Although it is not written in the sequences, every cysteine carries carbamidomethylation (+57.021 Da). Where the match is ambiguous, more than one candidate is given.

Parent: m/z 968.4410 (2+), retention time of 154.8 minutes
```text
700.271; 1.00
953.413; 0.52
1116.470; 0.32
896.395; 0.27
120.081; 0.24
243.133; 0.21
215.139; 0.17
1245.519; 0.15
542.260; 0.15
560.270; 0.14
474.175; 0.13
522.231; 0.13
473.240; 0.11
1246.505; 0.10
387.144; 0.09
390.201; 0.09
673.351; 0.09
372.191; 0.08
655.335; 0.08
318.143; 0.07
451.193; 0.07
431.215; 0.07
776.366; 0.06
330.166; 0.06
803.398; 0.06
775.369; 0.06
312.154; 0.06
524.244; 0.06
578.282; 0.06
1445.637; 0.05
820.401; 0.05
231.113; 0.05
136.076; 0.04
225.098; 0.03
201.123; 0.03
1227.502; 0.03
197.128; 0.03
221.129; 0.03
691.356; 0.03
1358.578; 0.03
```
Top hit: EIFTSLEYGPVPESHAC
Confidence in the match: 99%
Lower-ranked matches: none found
Calculated mass: 1934.8720 Da; Mass error: -2.4 ppm; Intensity explained: 87%; Bonds covered: 11 of 16; Protein match: Aldehyde dehydrogenase family 16 member A1 (ALDH16A1, Q8IZ83); Precursor neutral mass: 1934.867 Da
Assignments:
m/z 120.081: imm(F)
m/z 136.076: imm(Y)
m/z 197.128: PV internal
m/z 201.123: SL internal
m/z 215.139: a2
m/z 225.098: SH internal
m/z 243.133: b2
m/z 312.154: SLE-H2O internal
m/z 318.143: YGP internal
m/z 330.166: SLE internal
m/z 372.191: b3-H2O
m/z 387.144: y3
m/z 390.201: b3
m/z 431.215: TSLE internal
m/z 451.193: PESH internal
m/z 473.240: b4-H2O
m/z 474.175: y4
m/z 522.231: PESHA internal
m/z 560.270: b5-H2O
m/z 578.282: b5
m/z 673.351: b6-H2O
m/z 691.356: b6
m/z 700.271: y6
m/z 820.401: b7
m/z 896.395: y8
m/z 953.413: y9
m/z 1116.470: y10
m/z 1227.502: y11-H2O
m/z 1245.519: y11
m/z 1445.637: y13

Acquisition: Sampled organism(s): Homo sapiens. The sample: material: colorectal tissue, microdissected cells (FFPE); clinical group: adenoma. Precursors were fragmented using HCD.